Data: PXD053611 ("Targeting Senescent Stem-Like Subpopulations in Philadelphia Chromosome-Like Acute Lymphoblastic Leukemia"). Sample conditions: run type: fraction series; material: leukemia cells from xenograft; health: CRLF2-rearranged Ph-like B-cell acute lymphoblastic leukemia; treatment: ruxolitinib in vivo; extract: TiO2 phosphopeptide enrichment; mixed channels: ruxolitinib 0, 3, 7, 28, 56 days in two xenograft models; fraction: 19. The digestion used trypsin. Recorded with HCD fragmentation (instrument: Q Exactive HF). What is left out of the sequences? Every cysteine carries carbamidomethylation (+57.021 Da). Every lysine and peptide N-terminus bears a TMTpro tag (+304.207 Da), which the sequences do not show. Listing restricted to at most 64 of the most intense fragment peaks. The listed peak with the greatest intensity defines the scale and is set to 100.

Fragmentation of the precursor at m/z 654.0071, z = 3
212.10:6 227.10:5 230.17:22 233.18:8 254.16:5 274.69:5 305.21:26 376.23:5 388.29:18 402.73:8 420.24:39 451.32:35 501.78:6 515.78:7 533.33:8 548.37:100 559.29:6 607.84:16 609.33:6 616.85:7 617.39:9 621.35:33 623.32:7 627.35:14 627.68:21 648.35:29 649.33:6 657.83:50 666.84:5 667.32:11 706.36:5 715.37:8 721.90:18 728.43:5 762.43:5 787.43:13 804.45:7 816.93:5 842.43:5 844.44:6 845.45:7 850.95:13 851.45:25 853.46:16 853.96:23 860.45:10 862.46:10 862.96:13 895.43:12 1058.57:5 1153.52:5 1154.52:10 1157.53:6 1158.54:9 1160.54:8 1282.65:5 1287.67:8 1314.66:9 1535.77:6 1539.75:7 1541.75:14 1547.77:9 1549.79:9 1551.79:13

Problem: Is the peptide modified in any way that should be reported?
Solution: Yes, as follows: phosphorylation on S4 and phosphorylation on S6.

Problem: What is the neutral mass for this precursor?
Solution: In daltons, 1958.999, from (m/z − 1.00728) × 3.

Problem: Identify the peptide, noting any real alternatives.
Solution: DEPS[Phospho]KS[Phospho]PK
Match probability: 0.99

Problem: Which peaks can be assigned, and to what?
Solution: y1 451.32, y2 548.37, y2++ 274.69, y3 715.37, y5 1314.66, y5++ 657.83, y6++ 706.36, b1 420.24, b5++ 623.32, y3-H3PO4 617.39, y5-NH3++ 649.33, y7-H3PO4++ 721.90, p-H3PO4+++ 621.35, cleaved tag 305.21